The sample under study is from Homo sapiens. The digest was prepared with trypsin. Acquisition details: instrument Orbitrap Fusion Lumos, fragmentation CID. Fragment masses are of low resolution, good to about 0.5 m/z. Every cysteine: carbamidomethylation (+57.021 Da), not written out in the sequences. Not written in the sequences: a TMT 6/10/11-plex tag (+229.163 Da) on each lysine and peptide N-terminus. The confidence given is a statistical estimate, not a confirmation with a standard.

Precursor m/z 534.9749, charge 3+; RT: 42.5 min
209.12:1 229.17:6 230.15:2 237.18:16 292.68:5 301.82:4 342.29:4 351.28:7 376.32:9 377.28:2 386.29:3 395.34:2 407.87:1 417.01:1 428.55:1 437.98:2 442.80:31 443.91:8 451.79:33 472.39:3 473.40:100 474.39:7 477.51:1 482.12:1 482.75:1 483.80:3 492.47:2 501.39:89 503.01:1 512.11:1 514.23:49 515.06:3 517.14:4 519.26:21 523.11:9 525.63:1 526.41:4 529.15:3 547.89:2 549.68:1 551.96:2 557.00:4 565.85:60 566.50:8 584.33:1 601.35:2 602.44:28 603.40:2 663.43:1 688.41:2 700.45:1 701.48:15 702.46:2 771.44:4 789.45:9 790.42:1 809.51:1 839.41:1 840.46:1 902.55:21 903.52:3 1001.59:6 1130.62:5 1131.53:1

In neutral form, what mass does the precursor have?
From (m/z − 1.00728) × 3 we get 1601.903 Da.

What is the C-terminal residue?
Lysine (K).

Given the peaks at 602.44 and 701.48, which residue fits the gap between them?
For a gap of 99.04, the match is valine (V), with residue mass 99.07.

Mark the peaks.
ion	m/z
y2	473.40
b7²⁺	501.39
b8²⁺	565.85
b6²⁺	451.79
b6-H2O²⁺	442.80
y3	602.44
b6	902.55
y4	701.48
b5	789.45
y1	376.32
y8²⁺	566.50
y2+i	474.39
y4²⁺	351.28
b7	1001.59
b8	1130.62
b8-H2O²⁺	557.00
y3²⁺	301.82
b5-H2O	771.44
b5-H2O²⁺	386.29
precursor-H2O³⁺	529.15
b6+i	903.52
b2	472.39
y1+i	377.28
y3+i	603.40
b7-H2O²⁺	492.47
b3	601.35
y4+i	702.46
b8+i	1131.53
b5+i	790.42

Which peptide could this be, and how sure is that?
* QNESTIVEPK (confident)